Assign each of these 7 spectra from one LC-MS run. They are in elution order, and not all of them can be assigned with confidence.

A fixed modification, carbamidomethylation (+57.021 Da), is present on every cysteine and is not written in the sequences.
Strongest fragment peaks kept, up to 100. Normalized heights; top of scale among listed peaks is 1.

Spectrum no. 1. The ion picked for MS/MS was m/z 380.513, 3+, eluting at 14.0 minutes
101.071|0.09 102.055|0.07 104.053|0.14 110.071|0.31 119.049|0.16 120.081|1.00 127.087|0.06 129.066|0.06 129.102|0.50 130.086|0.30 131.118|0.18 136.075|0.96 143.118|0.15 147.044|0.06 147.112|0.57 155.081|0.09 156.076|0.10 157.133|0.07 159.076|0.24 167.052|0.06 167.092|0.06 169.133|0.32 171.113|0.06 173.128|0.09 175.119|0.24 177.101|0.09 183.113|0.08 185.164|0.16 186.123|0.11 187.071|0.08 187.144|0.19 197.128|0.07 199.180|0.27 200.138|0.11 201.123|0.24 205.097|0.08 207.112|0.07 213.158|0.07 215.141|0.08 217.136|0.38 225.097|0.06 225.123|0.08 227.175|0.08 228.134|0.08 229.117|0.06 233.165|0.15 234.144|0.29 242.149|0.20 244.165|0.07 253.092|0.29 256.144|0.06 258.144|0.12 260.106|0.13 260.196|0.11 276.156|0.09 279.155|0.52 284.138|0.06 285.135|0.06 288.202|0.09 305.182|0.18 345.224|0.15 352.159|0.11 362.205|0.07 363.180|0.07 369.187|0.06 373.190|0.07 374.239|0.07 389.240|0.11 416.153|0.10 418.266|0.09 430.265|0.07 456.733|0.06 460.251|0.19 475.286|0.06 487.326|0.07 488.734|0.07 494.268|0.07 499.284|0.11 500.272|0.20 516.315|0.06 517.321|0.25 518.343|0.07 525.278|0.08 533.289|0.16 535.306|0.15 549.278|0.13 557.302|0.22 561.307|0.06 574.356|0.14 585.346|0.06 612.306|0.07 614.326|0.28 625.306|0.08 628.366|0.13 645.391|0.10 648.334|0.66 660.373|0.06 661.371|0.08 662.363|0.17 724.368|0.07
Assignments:
ion	m/z
imm. M	104.053
imm. H	110.071
y_1-H2O+	129.102
y_1-NH3+	130.086
imm. Y	136.075
y_1+	147.112
y_2+	260.196
b_3+	416.153
y_4-CH4SO+	430.265
y_8-CH4SO++	456.733
y_8++	488.734
y_4+	494.268
y_5-CH4SO+	561.307
y_5+	625.306
y_6-CH4SO+	660.373
y_6+	724.368
Leading candidate: YDHVMSM[+15.9949]IK
Confidence: 80%
Close rivals: YDHVM[+15.9949]SMIK (prob. 20%)
The peaks do not settle the modification site.

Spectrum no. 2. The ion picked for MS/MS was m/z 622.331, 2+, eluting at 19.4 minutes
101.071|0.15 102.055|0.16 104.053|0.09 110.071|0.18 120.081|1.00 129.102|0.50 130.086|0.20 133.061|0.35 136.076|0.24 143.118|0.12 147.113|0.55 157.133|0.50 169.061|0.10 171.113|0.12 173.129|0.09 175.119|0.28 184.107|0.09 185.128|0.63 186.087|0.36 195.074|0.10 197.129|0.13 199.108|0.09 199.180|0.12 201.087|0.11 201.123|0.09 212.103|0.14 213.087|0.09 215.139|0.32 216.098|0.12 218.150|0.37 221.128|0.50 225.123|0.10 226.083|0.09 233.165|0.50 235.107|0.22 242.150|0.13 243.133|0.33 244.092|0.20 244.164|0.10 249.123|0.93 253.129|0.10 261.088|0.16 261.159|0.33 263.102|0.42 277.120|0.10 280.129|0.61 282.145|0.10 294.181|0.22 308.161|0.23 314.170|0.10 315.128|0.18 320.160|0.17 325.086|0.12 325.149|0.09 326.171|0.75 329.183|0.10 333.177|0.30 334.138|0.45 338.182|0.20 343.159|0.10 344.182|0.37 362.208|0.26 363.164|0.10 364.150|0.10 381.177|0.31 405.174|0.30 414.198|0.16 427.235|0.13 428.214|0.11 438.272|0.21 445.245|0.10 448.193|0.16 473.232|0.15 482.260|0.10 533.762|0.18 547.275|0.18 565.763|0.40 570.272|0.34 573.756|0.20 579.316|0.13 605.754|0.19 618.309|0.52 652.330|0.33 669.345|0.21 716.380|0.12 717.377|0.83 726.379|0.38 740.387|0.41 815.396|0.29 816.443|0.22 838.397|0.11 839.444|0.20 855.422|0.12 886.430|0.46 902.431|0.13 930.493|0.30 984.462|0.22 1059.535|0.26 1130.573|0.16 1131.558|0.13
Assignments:
ion	m/z
imm. E	102.055
y_1-H2O+	129.102
y_1-NH3+	130.086
y_1+	147.113
a_2+	157.133
b_2+	185.128
b_3+	314.170
y_3+	333.177
b_4+	428.214
y_5+	547.275
y_6+	618.309
y_7+	717.377
y_8+	816.443
y_9+	930.493
y_10+	1059.535
y_11+	1130.573
Leading candidate: IAENVVAVDGEK
Confidence: 99%
Close rivals: none
PTMs: none
Bonds covered: 9 of 11
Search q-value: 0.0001

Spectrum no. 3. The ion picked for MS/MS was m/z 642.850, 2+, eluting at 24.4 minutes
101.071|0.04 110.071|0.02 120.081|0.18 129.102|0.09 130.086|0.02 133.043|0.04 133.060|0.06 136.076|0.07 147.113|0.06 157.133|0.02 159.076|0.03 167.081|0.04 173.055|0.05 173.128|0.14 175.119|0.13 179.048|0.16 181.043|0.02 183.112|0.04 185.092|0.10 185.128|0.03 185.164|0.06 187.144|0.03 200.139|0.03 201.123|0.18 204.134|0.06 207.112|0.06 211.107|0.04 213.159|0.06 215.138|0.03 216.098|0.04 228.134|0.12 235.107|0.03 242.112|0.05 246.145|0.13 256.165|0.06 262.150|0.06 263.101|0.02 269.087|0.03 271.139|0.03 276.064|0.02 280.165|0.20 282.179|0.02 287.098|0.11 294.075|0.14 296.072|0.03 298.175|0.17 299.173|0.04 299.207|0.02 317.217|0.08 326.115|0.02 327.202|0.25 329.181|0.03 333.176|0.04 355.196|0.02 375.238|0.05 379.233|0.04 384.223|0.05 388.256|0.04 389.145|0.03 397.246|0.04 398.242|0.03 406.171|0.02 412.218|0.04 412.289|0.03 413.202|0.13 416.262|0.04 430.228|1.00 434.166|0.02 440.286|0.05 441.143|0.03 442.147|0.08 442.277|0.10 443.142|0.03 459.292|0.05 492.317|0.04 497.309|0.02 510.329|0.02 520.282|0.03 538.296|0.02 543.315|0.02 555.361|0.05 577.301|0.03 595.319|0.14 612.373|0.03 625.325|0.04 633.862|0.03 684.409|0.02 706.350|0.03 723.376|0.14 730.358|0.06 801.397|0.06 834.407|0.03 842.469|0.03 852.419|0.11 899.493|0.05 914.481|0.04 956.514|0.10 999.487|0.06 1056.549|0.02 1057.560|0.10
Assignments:
ion	m/z
y_1+	175.119
a_2+	200.139
b_2-NH3+	211.107
b_2+	228.134
b_3+	329.181
y_7-H2O++	384.223
y_4+	442.277
y_11-H2O++	520.282
y_5+	555.361
y_12-H2O++	577.301
y_6+	684.409
y_8+	842.469
y_9+	899.493
y_10+	956.514
y_11+	1057.560
Leading candidate: LNTGGGTEIGPLR
Confidence: 90%
Close rivals: none
PTMs: none
Bonds covered: 8 of 12
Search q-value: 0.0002
Protein match: Probable protein phosphatase 2C 12 (At1g47380, Q9FX08)
Position in protein: 189-201
Likely also present: DGNFEQGYLSR [z=2] - b_2+ 173.055, y_2+ 262.150, b_3+ 287.098, y_3+ 375.238, b_4+ 434.166, y_4+ 538.296, y_5+ 595.319, y_6+ 723.376, y_7+ 852.419, y_8+ 999.487

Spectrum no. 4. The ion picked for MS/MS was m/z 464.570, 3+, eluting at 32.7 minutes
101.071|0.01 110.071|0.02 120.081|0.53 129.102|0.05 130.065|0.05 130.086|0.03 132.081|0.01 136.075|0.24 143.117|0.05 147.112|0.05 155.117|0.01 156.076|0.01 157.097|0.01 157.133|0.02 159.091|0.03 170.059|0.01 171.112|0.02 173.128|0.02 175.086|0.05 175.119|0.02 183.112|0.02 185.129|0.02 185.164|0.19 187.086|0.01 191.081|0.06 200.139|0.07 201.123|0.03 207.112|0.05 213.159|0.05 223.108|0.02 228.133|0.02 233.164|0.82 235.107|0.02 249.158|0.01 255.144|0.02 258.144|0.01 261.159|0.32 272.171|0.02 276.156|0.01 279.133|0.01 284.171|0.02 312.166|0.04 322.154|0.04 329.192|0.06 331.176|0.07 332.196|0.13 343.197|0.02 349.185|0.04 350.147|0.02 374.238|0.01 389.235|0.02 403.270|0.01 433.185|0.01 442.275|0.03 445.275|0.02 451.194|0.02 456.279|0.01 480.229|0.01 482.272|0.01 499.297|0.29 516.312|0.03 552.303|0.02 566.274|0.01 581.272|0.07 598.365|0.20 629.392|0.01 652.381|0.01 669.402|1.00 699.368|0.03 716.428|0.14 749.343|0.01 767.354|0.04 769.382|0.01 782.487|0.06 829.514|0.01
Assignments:
ion	m/z
imm. Q	101.071
imm. H	110.071
imm. F	120.081
y_1-H2O+	129.102
y_1-NH3+	130.086
y_1+	147.112
a_2+	233.164
b_2+	261.159
y_2+	284.171
y_9++	566.274
y_6+	769.382
Leading candidate: LFSFQEQIDHK
Confidence: 90%
Close rivals: none
PTMs: none
Bonds covered: 4 of 10
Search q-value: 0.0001
Likely also present: FIAVGLGPR [z=2] - y_1+ 175.119, y_2+ 272.171, y_3+ 329.192, b_3+ 332.196, y_4+ 442.275, y_5+ 499.297, y_6+ 598.365, y_7+ 669.402, y_8+ 782.487

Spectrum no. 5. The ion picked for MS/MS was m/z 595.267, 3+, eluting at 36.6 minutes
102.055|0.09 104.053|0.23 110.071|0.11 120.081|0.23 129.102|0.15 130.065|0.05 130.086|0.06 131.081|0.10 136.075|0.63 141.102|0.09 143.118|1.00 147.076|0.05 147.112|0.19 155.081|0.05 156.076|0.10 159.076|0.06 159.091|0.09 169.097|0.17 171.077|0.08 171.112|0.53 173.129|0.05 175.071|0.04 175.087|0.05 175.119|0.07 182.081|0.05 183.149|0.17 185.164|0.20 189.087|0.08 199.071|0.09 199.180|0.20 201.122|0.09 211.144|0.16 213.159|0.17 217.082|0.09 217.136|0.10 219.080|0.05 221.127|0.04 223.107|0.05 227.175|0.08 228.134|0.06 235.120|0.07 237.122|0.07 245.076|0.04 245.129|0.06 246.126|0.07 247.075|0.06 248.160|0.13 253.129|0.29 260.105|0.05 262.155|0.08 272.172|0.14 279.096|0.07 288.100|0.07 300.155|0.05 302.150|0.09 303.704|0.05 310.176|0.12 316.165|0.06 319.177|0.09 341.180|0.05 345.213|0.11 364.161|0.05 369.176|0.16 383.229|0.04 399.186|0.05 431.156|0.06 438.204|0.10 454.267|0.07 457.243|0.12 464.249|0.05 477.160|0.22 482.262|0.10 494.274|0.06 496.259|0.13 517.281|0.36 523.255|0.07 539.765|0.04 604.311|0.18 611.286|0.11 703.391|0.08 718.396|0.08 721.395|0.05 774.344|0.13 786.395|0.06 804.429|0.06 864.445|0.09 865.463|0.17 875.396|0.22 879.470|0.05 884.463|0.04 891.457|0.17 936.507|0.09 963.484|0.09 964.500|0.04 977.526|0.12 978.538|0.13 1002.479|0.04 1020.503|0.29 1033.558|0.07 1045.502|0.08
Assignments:
ion	m/z
a_1+	102.055
imm. M	104.053
imm. H	110.071
imm. Y	136.075
y_1+	175.119
a_2+	189.087
b_2-H2O+	199.071
b_2+	217.082
y_2+	272.172
int(MLG)	302.150
y_7++	438.204
b_4-H2O+	477.160
y_4+	496.259
y_9++	523.255
y_5+	611.286
y_6+	774.344
y_7+	875.396
y_9+	1045.502
Leading candidate: ESYDMLGITYDSHPR
Confidence: 99%
Close rivals: none
PTMs: none
Bonds covered: 8 of 14
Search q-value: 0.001
Protein match: NAD(P)H-quinone oxidoreductase subunit J, chloroplastic (ndhJ, P56754)
Position in protein: 113-127

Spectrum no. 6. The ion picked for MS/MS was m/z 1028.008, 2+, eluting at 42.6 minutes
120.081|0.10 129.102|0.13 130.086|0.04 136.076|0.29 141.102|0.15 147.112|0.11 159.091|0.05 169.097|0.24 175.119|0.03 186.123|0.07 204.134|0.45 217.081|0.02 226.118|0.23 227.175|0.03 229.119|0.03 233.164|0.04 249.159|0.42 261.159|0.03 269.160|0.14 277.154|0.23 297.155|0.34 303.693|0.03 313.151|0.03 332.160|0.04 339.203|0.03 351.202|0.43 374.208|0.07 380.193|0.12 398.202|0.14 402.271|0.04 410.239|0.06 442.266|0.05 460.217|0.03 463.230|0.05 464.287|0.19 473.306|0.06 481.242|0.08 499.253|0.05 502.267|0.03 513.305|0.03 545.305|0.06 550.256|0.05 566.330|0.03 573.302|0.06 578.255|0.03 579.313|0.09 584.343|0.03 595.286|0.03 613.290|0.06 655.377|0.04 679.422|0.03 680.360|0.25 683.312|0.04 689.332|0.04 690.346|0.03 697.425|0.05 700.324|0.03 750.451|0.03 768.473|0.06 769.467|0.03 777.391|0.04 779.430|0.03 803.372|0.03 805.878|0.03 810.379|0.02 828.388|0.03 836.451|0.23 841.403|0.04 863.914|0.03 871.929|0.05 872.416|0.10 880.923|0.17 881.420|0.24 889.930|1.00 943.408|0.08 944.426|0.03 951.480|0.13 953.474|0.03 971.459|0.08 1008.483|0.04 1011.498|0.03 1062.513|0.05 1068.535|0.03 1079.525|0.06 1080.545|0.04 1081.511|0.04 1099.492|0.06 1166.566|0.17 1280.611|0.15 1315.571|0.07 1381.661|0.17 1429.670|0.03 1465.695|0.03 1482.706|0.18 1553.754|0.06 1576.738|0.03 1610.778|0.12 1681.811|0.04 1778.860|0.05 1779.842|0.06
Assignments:
ion	m/z
imm. F	120.081
y_1-H2O+	129.102
y_1-NH3+	130.086
imm. Y	136.076
int(PA-CO)	141.102
y_1+	147.112
int(PA)	169.097
y_2-H2O+	186.123
y_2+	204.134
int(TD)	217.081
int(PAG)	226.118
int(DL)	229.119
int(LF-CO)	233.164
a_2+	249.159
int(LF)	261.159
b_2+	277.154
int(PAGA)	297.155
int(YPA)	332.160
y_3+	351.202
b_3+	374.208
int(PAGAT)	398.202
y_4+	464.287
int(PAGATT)	499.253
b_5+	502.267
a_6+	545.305
b_6+	573.302
y_5+	579.313
y_6+	680.360
y_7+	779.430
y_16++	805.878
y_8+	836.451
y_17++	841.403
b_9-NH3+	872.416
y_18-H2O++	880.923
y_18-NH3++	881.420
y_18++	889.930
y_9+	951.480
y_19++	971.459
y_10-NH3+	1062.513
y_11+	1166.566
y_12+	1280.611
y_13+	1381.661
y_14+	1482.706
y_15+	1553.754
y_16+	1610.778
y_17+	1681.811
y_18+	1778.860
Leading candidate: LYPAGATTNSQDGVTDLFGK
Confidence: 99%
Close rivals: none
PTMs: none
Bonds covered: 18 of 19
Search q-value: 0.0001
Protein match: Dihydroorotase, mitochondrial (PYR4, O04904)
Position in protein: 131-150

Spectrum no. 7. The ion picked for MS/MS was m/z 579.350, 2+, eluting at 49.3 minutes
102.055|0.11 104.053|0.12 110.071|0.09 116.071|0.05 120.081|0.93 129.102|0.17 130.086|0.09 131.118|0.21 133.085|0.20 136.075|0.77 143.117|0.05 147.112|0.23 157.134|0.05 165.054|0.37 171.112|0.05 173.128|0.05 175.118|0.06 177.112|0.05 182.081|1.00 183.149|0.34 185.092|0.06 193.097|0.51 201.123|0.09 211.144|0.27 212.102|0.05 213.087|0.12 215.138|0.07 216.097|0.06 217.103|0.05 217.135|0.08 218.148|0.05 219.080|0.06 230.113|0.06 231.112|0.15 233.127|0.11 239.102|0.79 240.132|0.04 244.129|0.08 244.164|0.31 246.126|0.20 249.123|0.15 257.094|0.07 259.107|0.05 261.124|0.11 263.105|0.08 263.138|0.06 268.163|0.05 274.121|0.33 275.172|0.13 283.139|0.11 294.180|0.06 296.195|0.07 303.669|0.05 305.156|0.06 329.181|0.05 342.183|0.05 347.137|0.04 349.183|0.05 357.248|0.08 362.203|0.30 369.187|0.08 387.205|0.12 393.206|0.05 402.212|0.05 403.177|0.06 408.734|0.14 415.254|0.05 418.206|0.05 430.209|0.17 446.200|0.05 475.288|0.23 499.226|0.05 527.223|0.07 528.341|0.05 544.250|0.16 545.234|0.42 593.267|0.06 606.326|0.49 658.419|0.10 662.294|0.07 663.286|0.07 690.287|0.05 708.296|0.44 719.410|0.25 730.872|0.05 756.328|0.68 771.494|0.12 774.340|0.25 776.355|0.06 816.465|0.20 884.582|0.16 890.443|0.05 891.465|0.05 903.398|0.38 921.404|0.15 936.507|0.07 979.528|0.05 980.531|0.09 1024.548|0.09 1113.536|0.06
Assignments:
ion	m/z
y_1-H2O+	129.102
y_1-NH3+	130.086
y_1+	147.112
y_2+	244.164
a_2+	246.126
b_2+	274.121
y_3+	357.248
b_3+	387.205
y_7+	771.494
y_8+	884.582
Leading candidate: ICLLTTVLPK
Confidence: 90%
Close rivals: none
PTMs: only the fixed ones
Bonds covered: 5 of 9
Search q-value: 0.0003
Protein match: Ubiquitin-like domain-containing CTD phosphatase (At4g06599, Q8W3M6)
Position in protein: 52-61

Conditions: Taxonomy: Arabidopsis thaliana. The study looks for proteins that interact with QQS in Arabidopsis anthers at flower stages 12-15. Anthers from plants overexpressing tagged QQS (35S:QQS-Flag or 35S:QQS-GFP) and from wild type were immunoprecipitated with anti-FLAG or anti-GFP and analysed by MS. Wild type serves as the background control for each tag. Protease: trypsin. Precursors were fragmented using HCD; instrument: LTQ.